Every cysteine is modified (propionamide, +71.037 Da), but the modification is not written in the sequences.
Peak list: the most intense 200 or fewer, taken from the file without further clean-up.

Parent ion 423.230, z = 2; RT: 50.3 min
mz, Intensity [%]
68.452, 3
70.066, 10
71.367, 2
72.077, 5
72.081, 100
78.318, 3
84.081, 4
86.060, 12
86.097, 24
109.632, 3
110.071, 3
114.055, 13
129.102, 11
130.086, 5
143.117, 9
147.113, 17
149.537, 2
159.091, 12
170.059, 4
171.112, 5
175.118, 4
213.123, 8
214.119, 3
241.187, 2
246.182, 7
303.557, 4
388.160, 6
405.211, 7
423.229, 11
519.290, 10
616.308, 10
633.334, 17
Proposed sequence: (ac)-AVNSWVK
ID confidence: very strong, 99%
PTMs: acetylation on the N-terminus | Theoretical neutral mass: 844.4443 Da | From protein: Peroxisomal trans-2-enoyl-CoA reductase (PECR, A0AAA9TJG9) | Residues: 2-8 | Species: Bos taurus
Matched peaks:
y1 147.113
y2 246.182
y4 519.290
y5 633.334
b1 114.055
b2 213.123
y1-H2O 129.102
y1-NH3 130.086
y5-NH3 616.308
a1 86.060
p²⁺ 423.229
int(VN) 214.119
int(NSW) 388.160
imm V 72.081
imm K-NH3 84.081
imm W 159.091

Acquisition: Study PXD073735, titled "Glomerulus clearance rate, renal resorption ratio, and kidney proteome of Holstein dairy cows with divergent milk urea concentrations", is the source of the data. The specimen is from Bos taurus. The sample: strain: German Holstein; material: kidney cortex and medulla; medium: total mixed ration, 15% crude protein. The sample was digested using trypsin. Mass spectrometer: Q Exactive HF.